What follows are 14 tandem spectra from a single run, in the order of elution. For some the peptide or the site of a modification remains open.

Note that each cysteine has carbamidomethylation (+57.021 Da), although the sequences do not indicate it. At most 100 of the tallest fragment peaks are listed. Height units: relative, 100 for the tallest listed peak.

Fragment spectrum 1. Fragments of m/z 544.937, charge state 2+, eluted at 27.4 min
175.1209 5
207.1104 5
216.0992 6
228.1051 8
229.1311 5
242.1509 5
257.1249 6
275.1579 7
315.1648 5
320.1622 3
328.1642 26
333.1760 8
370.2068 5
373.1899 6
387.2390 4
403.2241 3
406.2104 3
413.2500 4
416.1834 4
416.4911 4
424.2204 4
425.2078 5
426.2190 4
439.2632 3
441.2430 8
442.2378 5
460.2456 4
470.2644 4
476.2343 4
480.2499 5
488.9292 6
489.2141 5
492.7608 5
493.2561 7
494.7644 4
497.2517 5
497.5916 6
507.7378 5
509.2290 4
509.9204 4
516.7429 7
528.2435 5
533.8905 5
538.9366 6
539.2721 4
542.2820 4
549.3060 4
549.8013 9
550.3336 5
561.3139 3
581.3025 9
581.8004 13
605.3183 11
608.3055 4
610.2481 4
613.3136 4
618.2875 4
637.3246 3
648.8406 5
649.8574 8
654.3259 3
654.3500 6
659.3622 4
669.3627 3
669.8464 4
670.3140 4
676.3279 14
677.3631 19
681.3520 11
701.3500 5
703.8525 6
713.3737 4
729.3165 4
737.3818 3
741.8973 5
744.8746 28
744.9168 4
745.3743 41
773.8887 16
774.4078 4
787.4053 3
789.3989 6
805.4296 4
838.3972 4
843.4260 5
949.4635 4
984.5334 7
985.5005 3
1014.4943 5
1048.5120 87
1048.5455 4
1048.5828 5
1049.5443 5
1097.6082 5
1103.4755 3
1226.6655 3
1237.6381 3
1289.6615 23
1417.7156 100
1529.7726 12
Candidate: no confident match

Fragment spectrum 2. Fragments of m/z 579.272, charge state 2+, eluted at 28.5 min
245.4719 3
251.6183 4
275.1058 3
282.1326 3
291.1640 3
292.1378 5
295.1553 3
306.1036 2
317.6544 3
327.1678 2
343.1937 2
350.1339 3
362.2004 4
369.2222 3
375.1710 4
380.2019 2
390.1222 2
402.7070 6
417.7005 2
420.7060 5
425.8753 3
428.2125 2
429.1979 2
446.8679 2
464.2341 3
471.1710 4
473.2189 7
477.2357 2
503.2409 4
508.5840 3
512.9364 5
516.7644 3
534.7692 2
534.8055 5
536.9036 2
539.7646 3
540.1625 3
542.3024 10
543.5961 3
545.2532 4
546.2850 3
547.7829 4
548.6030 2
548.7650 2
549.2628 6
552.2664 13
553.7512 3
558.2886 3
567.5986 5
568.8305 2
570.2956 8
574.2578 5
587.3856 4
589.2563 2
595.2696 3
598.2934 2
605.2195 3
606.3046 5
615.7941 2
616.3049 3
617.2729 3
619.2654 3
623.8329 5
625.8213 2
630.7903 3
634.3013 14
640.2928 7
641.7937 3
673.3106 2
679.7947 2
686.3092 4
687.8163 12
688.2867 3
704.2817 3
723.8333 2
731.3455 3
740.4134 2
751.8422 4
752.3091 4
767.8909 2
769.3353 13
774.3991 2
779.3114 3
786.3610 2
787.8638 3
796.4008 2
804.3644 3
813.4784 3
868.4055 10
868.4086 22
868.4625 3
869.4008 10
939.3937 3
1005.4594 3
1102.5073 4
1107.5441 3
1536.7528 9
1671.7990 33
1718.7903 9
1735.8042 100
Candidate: none found

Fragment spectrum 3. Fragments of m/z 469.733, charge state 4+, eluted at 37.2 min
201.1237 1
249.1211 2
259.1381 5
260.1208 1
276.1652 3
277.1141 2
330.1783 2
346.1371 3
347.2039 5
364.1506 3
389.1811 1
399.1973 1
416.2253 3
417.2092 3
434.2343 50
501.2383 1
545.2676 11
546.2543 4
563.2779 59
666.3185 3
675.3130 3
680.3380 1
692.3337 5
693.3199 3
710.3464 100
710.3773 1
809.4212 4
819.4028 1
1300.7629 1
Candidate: unidentified

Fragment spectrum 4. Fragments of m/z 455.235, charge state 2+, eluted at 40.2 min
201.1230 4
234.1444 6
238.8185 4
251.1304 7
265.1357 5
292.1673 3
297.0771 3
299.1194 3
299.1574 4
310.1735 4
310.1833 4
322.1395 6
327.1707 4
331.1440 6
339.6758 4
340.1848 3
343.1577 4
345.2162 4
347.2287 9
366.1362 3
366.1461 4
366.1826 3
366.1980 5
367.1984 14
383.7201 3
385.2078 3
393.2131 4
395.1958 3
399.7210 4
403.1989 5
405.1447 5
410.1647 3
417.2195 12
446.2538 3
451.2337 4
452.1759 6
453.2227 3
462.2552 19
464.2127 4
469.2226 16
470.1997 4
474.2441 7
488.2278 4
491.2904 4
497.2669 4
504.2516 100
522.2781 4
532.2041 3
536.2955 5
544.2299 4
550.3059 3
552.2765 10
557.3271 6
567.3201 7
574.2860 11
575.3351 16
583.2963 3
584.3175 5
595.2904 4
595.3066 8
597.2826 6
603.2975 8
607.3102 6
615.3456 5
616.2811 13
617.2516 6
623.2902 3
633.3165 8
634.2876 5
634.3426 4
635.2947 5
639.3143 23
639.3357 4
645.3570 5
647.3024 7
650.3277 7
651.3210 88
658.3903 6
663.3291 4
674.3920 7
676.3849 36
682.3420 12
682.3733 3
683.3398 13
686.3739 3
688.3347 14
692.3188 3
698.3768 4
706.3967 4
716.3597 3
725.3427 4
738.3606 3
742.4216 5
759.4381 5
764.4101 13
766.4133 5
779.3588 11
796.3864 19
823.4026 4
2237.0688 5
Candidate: LNDLSGYK - 80%
Peaks accounted for: 292.17: y2-H2O+ | 310.17: y2+ | 343.16: b3+ | 367.20: y3+ | 567.32: y5+ | 682.34: y6+ | 779.36: y7-NH3+ | 796.39: y7+

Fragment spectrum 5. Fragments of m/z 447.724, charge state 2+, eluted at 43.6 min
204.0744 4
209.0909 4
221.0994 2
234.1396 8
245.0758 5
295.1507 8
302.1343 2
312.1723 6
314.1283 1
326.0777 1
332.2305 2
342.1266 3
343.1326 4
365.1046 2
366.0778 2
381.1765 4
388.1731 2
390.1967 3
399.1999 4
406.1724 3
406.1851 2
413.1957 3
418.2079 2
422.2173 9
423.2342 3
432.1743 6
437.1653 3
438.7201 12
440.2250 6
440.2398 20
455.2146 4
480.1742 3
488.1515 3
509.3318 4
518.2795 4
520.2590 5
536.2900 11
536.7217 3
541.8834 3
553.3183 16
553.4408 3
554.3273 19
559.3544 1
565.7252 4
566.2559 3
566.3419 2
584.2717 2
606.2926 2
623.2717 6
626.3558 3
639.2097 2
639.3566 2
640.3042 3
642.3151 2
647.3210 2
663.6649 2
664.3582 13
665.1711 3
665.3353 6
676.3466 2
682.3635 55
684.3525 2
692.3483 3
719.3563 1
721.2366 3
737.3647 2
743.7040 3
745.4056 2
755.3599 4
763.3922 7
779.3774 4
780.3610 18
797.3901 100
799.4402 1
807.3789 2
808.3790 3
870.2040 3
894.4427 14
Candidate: unassigned

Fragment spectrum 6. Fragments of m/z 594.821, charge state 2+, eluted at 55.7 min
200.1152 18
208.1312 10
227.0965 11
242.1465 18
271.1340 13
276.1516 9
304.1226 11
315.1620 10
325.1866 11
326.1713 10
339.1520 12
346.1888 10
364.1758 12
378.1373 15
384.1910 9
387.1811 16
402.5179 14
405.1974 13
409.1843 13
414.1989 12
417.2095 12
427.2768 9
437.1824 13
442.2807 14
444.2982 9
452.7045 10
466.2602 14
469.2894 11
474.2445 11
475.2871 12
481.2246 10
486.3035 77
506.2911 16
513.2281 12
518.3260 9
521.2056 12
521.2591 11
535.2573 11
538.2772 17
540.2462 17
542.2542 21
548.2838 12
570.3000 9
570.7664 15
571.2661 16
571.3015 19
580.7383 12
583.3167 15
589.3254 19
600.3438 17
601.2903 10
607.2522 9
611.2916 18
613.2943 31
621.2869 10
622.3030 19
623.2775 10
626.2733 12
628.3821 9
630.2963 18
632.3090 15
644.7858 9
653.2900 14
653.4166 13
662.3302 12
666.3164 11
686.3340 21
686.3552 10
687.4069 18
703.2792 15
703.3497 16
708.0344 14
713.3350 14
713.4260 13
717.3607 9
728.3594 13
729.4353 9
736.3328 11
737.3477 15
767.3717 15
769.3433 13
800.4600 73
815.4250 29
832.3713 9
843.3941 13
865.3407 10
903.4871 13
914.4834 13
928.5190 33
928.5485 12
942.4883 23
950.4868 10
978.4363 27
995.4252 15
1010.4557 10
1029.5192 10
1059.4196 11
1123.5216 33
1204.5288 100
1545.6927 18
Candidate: LM(+15.99)QSLNPLTR - 95%
Modifications: oxidation on M2; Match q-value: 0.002; Protein: V-type proton ATPase subunit H (vma13, O14265); Residues: 170-179
Peaks accounted for: 325.19: b3-CH4SO+ | 486.30: y4+ | 538.28: y9++ | 583.32: y5-NH3+ | 600.34: y5+ | 703.35: b6+ | 713.43: y6+ | 800.46: y7+ | 928.52: y8+

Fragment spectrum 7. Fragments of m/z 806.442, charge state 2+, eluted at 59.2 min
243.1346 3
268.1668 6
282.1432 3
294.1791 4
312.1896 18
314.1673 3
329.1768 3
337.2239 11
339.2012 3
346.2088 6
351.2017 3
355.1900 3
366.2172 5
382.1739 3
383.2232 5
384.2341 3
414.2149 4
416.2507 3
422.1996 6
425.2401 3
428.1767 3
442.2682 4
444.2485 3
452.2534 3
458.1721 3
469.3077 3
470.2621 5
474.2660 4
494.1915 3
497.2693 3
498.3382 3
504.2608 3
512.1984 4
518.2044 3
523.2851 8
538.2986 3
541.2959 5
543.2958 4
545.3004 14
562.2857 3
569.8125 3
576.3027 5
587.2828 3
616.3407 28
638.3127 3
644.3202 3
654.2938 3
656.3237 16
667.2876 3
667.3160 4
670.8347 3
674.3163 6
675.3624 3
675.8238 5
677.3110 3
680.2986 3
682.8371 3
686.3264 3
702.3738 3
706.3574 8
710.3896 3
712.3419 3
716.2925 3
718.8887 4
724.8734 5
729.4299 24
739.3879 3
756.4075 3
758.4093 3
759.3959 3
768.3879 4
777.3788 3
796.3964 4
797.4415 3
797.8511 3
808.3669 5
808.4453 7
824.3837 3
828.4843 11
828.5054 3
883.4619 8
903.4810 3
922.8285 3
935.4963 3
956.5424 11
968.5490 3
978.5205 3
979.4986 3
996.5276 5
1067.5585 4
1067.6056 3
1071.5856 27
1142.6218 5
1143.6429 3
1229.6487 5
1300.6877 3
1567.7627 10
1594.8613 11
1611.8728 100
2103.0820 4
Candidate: PLTASADQVLAAQQAK - 90%
Modifications: none
Peaks accounted for: 294.18: b3-H2O+ | 312.19: b3+ | 329.18: y3-NH3+ | 346.21: y3+ | 383.22: b4+ | 442.27: a5+ | 452.25: b5-H2O+ | 470.26: b5+ | 474.27: y4+ | 523.29: b6-H2O+ | 541.30: b6+ | 545.30: y5+ | 616.34: y6+ | 638.31: b7-H2O+ | 656.32: b7+ | 729.43: y7+ | 797.44: parent-H2O++ | 828.48: y8+ | 883.46: b9+ | 956.54: y9+ | 978.52: b10-H2O+ | 979.50: b10-NH3+ | 996.53: b10+ | 1067.56: b11+ | 1071.59: y10+ | 1142.62: y11+ | 1229.65: y12+ | 1300.69: y13+ | 1611.87: parent+

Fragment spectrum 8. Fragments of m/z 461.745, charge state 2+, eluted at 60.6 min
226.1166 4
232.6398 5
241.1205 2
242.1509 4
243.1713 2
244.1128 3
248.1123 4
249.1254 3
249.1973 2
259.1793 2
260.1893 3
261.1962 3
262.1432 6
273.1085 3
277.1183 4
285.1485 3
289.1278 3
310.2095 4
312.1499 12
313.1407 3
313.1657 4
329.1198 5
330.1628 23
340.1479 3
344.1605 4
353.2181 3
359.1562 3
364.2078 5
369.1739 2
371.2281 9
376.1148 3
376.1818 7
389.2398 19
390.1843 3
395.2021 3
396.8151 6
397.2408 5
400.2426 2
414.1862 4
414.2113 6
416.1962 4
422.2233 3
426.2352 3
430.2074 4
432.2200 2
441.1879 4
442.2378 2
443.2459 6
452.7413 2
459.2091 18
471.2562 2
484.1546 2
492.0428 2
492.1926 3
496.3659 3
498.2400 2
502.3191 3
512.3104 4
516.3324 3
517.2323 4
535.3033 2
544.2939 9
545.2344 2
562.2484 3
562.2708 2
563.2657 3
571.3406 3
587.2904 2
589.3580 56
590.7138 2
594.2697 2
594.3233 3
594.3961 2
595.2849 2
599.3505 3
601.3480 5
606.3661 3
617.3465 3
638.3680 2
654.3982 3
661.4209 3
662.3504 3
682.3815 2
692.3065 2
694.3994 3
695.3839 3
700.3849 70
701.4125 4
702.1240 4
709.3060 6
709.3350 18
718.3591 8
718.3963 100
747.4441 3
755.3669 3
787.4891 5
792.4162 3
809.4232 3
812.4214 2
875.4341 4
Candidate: GFESLELK - 70%
Peaks accounted for: 243.17: y2-NH3+ | 249.13: int. FE-CO | 277.12: int. FE | 371.23: y3-H2O+ | 389.24: y3+ | 452.74: parent-H2O++ | 459.21: int. ESLE | 502.32: y4+ | 571.34: y5-H2O+ | 589.36: y5+ | 700.38: y6-H2O+ | 718.40: y6+

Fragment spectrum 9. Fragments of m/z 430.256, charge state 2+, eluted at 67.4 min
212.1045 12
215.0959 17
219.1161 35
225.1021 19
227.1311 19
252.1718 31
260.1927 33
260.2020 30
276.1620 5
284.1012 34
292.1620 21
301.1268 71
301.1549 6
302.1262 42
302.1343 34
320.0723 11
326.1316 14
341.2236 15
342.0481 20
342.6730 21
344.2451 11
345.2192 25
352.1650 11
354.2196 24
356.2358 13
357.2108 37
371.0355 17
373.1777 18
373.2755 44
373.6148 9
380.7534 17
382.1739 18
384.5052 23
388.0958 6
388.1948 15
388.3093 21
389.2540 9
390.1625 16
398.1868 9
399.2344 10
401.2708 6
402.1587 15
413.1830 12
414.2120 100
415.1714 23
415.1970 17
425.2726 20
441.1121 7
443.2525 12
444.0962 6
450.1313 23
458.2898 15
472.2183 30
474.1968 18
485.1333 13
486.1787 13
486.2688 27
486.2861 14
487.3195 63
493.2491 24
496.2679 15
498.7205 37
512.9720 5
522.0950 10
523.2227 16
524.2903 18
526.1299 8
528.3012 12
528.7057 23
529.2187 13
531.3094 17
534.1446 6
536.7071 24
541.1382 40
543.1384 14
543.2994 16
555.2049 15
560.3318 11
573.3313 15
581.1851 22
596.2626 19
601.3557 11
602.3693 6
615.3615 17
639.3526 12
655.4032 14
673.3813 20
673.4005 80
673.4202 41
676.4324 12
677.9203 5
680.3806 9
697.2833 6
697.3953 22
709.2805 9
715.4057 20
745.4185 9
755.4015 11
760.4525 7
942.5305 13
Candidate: SVWNIIK - 45%
Peaks accounted for: 260.19: y2+ | 373.28: y3+ | 487.32: y4+ | 673.40: y5+

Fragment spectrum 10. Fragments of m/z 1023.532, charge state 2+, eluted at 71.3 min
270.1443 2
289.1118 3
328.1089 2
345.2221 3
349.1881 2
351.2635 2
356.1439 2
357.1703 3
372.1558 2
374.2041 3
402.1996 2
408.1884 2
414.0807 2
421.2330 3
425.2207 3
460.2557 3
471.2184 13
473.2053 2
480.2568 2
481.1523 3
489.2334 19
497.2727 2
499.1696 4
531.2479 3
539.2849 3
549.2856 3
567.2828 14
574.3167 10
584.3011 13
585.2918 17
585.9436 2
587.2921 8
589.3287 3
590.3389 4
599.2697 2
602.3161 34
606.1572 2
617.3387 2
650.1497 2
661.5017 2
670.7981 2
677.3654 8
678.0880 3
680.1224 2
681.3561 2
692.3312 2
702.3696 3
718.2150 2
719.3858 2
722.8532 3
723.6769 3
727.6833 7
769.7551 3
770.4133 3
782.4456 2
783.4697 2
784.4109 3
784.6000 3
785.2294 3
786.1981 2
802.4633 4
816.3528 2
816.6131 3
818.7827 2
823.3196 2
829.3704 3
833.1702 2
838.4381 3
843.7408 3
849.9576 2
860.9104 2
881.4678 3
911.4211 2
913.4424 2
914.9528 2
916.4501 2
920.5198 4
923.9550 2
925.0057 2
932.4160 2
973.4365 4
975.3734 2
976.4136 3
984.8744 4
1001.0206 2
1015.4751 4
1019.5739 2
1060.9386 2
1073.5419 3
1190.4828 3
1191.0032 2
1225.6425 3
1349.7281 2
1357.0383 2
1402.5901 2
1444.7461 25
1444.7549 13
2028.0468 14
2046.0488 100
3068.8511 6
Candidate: EPVYLM(+15.99)PSPLTDDLKRR - 30%
Peaks accounted for: 471.22: b4-H2O+ | 489.23: b4+ | 584.30: b5-H2O+ | 602.32: b5+ | 770.41: y13-H2O++ | 802.46: y6+ | 1444.75: y12+

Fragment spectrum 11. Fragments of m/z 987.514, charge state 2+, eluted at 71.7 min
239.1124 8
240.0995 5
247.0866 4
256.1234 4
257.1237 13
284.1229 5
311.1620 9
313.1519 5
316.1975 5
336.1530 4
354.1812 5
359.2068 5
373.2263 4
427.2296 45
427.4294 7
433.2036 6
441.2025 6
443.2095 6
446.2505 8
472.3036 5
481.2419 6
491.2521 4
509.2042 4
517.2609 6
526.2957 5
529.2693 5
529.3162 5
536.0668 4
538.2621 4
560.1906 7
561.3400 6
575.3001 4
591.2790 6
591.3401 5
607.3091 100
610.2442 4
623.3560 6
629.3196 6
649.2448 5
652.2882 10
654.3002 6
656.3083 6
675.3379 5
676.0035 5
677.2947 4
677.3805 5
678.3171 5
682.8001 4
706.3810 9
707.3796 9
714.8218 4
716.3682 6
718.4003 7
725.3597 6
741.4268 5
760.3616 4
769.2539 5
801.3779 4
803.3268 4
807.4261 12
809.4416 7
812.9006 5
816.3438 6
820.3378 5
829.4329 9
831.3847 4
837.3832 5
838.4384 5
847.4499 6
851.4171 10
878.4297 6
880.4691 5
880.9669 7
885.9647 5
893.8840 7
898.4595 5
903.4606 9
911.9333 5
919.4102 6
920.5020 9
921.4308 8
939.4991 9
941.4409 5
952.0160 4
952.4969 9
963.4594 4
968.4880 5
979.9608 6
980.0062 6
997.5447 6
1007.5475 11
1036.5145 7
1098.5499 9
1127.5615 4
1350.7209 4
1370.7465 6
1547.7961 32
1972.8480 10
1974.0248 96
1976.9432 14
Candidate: no peptide assigned

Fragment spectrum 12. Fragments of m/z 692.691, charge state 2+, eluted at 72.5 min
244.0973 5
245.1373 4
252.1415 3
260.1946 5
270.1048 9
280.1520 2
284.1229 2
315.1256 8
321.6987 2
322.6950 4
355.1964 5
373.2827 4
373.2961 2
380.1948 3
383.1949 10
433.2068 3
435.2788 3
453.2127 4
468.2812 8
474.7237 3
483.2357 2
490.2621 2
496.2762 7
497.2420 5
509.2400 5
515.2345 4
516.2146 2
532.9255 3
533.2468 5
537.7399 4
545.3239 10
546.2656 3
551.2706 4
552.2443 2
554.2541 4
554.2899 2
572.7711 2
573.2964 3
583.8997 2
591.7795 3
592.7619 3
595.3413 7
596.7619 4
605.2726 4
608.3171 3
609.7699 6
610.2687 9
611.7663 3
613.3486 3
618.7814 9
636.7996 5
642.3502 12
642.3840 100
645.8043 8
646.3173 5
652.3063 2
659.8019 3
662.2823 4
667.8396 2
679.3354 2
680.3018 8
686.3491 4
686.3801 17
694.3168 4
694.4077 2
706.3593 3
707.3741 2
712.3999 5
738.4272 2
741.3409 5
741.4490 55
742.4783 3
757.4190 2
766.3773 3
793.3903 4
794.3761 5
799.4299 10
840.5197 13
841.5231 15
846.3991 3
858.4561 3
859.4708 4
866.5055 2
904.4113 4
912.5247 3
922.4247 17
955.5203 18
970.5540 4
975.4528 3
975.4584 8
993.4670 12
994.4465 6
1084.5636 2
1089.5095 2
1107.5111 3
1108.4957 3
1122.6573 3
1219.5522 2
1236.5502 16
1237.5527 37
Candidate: not identified

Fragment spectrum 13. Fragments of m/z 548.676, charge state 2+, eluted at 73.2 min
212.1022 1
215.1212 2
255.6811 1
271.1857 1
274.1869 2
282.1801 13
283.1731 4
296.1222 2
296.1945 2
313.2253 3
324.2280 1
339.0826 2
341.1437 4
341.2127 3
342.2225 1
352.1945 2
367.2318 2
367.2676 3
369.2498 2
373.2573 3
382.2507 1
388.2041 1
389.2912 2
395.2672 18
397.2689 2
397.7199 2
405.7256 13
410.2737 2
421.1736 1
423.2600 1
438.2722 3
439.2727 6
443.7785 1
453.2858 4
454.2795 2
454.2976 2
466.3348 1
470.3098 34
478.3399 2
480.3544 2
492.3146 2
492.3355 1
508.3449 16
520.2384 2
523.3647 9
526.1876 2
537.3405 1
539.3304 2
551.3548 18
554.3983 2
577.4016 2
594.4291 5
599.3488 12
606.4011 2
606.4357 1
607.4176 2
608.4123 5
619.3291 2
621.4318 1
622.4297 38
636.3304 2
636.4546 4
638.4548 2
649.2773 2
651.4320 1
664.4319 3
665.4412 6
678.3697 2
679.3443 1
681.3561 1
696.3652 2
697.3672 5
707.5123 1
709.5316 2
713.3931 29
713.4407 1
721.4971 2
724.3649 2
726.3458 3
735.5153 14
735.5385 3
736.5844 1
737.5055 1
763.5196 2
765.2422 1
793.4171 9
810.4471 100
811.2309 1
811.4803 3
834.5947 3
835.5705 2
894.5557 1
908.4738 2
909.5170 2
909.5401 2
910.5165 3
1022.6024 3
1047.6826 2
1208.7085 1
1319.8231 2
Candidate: none found

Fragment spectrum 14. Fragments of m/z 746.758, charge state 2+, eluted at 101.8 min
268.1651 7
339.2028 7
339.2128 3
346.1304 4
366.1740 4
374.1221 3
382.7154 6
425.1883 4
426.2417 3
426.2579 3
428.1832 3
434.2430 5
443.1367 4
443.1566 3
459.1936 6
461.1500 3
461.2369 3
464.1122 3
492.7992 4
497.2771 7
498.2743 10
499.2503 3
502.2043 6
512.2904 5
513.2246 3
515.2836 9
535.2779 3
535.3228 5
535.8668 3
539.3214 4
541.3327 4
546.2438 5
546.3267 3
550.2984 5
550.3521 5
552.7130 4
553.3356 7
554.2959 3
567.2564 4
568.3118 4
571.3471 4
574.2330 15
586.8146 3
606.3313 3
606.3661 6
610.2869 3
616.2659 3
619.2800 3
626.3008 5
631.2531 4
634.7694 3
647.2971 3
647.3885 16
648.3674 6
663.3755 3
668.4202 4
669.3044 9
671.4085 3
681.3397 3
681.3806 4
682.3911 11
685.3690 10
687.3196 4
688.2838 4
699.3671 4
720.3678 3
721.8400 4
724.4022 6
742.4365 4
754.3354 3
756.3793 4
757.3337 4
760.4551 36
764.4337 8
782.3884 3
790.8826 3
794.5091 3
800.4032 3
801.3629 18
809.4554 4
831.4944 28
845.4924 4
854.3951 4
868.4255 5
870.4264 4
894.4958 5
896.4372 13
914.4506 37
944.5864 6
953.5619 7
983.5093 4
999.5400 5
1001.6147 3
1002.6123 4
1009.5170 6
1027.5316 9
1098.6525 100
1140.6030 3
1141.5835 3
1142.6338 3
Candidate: unidentified

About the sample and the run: Sample origin: Schizosaccharomyces pombe 927. The study identifies translational activators (Cbp7, Cbp8) and partners controlling Cytb and Cox1 synthesis in fission yeast mitochondria. cMyc-tagged Cbp7, Mrh5 and Ppr4 were immunoprecipitated from mitochondrial extracts, with an untagged wild type as control, and co-purifying proteins were identified by LC-MS/MS. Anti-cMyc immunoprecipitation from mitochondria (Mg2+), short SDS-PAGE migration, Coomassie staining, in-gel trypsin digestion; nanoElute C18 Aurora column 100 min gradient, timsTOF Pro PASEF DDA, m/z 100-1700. The sample: material: mitochondria; extract: anti-cMyc immunoprecipitate. The digestion used trypsin. The mass spectrometer was timsTOF Pro.